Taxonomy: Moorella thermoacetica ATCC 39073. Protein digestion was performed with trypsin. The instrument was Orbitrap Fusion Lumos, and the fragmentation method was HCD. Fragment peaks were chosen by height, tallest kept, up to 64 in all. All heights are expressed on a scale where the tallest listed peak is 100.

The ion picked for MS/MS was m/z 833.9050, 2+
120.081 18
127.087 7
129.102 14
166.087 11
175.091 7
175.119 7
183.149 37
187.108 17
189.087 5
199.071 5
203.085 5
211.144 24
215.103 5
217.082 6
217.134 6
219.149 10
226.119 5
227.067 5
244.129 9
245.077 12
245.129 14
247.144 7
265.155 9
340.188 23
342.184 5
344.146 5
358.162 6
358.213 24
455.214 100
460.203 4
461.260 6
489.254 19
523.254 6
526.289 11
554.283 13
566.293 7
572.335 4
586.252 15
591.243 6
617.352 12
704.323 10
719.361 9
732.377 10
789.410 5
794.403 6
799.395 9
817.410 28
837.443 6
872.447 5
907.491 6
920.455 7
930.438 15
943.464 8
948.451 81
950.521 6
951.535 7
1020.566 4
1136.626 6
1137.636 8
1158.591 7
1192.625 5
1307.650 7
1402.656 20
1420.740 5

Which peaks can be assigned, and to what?
166.087 [y1 +F]; 265.155 [y2 +V]; 719.361 [y6]; 217.082 [b2 +DT]; 460.203 [b4 +DK]; 704.323 [b6 +PF]; 817.410 [b7 +L]; 948.451 [b8 +M]; 523.254 [b9(2+) +P]; 1158.591 [b10 +I]; 1402.656 [b12 +ED]; 247.144 [y2-H2O]; 199.071 [b2-H2O]; 799.395 [b7-H2O]; 930.438 [b8-H2O]; 189.087 [a2]; 789.410 [a7]; 920.455 [a8]; 340.188 [PIE internal]; 342.184 [LMP internal]; 344.146 [EDV internal]; 358.162 [IED internal]; 358.213 [PFL internal]; 455.214 [PIED internal]; 489.254 [PFLM internal]; 554.283 [PIEDV internal]; 120.081 [immonium F]

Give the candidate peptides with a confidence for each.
{"DTDKPFLMPIEDVF": "very strong"}

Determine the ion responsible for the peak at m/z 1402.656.
The ion b12 gives the peak at m/z 1402.656; it corresponds to the first 12 residues (DTDKPFLMPIED), charge 1+.

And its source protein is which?
Elongation factor Tu (tuf, Q2RFP5), residues 211 to 224; number of other genes with the same peptide: 1.

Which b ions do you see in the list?
b2, b4, b6, b7, b8, b9, b10 and b12.